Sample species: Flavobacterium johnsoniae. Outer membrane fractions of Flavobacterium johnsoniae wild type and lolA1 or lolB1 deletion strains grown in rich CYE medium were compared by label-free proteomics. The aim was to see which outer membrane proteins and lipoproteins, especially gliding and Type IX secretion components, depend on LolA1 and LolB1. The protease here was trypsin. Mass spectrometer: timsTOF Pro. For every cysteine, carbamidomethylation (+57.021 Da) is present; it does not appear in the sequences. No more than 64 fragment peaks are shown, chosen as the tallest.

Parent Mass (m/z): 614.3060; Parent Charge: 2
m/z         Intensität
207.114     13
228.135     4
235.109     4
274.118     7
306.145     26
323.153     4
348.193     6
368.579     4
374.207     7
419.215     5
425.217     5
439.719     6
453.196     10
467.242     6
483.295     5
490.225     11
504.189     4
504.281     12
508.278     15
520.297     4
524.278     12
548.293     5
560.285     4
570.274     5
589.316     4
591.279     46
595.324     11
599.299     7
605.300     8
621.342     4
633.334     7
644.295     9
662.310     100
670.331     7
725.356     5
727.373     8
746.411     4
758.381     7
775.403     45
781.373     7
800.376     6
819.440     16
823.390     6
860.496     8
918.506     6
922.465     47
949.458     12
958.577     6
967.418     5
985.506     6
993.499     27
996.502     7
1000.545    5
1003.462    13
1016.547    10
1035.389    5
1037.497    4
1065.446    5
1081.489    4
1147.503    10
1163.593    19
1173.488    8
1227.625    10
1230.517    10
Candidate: SFAFLATAEDR
P(correct): 99%
Formula: C55H82N14O18; Calculated monoisotopic mass: 1226.5932 Da; Error: +3.5 ppm; Share of listed intensity explained: 49%; Neutral mass: 1226.597 Da; Order taken from the database: S1-F2, A8-R11
Peak labels:
207.114 → a2
235.109 → b2
306.145 → b3
490.225 → y4
548.293 → b5-18
591.279 → y5
605.300 → precursor-18(2+)
644.295 → y6-18
662.310 → y6
758.381 → y7-17
775.403 → y7
922.465 → y8
993.499 → y9